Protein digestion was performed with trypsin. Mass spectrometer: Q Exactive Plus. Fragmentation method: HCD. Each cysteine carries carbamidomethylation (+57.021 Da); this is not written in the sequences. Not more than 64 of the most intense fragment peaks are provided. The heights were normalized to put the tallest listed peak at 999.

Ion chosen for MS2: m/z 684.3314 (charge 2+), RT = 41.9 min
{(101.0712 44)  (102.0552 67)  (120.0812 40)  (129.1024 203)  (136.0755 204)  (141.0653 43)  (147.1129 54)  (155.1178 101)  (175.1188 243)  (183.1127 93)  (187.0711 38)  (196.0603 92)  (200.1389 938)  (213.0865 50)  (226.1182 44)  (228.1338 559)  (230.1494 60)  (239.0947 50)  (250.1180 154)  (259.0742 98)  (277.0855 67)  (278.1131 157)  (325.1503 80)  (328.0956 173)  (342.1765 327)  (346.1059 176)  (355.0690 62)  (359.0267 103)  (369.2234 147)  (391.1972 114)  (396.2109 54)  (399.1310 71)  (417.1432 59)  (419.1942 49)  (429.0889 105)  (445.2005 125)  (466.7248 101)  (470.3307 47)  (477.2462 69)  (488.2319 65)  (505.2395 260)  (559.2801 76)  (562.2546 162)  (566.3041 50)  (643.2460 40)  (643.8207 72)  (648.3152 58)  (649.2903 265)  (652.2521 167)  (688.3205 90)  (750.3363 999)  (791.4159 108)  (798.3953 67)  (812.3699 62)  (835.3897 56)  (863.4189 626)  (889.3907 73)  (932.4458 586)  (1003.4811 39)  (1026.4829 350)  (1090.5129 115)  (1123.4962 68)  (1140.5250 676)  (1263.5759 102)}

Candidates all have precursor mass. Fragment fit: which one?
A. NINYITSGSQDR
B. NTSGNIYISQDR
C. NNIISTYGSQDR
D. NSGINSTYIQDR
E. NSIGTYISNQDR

Result: A, NINYITSGSQDR. Matching the b and y ions to the spectrum gives 11 for A, 5 for B, 6 for C, 1 for D and 1 for E.

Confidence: 0.99
Peaks accounted for: 175.12 [y1], 562.25 [y5], 649.29 [y6], 325.15 [y6 2+], 750.34 [y7], 1026.48 [y9], 1140.53 [y10], 228.13 [b2], 342.18 [b3], 505.24 [b4], 863.42 [b8], 1123.50 [y10-NH3], 932.45 [b9-H2O], 200.14 [a2], 477.25 [a4], 250.12 [internal NY-CO], 278.11 [internal NY], 391.20 [internal INY], 101.07 [imm(Q)], 136.08 [imm(Y)]